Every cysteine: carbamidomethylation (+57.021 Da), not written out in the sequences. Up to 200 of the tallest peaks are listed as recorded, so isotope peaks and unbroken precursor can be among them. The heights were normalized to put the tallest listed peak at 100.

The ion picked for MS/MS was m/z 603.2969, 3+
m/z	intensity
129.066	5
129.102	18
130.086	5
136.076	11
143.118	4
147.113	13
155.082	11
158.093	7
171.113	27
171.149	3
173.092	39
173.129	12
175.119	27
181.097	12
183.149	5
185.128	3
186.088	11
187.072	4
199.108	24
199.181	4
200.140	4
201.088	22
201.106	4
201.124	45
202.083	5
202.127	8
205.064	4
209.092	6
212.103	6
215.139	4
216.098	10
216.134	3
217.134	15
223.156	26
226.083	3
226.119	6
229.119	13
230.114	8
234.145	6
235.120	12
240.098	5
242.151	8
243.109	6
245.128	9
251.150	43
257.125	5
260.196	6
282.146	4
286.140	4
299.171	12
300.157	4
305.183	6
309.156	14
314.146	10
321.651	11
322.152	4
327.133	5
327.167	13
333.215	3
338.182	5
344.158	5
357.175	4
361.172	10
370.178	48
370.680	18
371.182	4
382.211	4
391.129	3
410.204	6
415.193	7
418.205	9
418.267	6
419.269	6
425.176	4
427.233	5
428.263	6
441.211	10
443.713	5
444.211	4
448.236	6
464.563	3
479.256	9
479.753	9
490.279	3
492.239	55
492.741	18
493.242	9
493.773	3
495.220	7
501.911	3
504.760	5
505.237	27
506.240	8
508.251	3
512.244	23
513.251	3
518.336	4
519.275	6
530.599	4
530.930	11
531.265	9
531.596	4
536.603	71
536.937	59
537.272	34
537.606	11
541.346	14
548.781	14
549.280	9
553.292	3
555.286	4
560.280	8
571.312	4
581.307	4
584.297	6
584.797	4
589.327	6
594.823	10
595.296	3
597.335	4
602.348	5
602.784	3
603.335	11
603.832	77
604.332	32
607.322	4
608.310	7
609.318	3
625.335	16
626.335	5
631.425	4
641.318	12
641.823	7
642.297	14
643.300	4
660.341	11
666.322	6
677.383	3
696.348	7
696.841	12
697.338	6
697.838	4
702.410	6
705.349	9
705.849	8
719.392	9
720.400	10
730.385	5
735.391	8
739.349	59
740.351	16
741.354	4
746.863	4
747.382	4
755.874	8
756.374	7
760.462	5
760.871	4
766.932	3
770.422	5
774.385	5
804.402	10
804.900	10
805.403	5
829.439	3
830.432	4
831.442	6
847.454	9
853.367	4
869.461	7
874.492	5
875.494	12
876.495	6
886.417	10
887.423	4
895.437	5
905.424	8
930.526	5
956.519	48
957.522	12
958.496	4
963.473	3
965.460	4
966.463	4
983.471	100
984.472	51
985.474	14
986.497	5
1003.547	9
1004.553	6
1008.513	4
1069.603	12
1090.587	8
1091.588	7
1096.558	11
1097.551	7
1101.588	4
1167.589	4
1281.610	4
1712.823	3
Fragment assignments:
175.119,y1
418.205,y4
505.237,y5
642.297,y6
321.651,y6^2
739.349,y7
370.178,y7^2
886.417,y8
443.713,y8^2
983.471,y9
492.239,y9^2
1096.558,y10
548.781,y10^2
1167.589,y11
584.297,y11^2
641.318,y12^2
705.349,y13^2
755.874,y14^2
804.402,y15^2
536.603,y15^3
201.088,b2
158.093,y1-17
361.172,y7-18^2
965.460,y9-18
696.348,y13-18^2
696.841,y13-17^2
746.863,y14-18^2
173.092,a2
216.098,int(SAG)
299.171,int(NAL)
309.156,int(PTQ-18)
314.146,int(QNA)
322.152,int(PHS)
327.167,int(PTQ)
344.158,int(TQN)
415.193,int(TQNA)
427.233,int(QNAL)
441.211,int(PTQN)
512.244,int(PTQNA)
625.335,int(PTQNAL)
370.680,y7^2 13C
371.182,y7^2 13C2
444.211,y8^2 13C
492.741,y9^2 13C
493.242,y9^2 13C2
506.240,y5 13C
513.251,int(PTQNA) 13C
536.937,y15^3 13C
537.272,y15^3 13C2
537.606,y15^3 13C3
549.280,y10^2 13C
584.797,y11^2 13C
626.335,int(PTQNAL) 13C
641.823,y12^2 13C
643.300,y6 13C
697.338,y13-17^2 13C
697.838,y13-17^2 13C2
705.849,y13^2 13C
740.351,y7 13C
741.354,y7 13C2
756.374,y14^2 13C
804.900,y15^2 13C
805.403,y15^2 13C2
887.423,y8 13C
966.463,y9-18 13C
984.472,y9 13C
985.474,y9 13C2
Match: AEPTQNALPFPHSAGDR (99%)
Mods: none
Intensity explained: 50%
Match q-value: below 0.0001
From protein: Homer protein homolog 1 (Homer1, Q9Z2Y3)
Location: 164-180
Observed mass: 1806.869 Da
Order taken from the database: A1-E2, A14-D16

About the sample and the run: The sample was taken from Mus musculus. Recorded for this sample: material: brain tryptic digest; dose: 100 ng peptide injected. The digestion used trypsin. The fragmentation method was HCD, and the measurements were made on Q Exactive.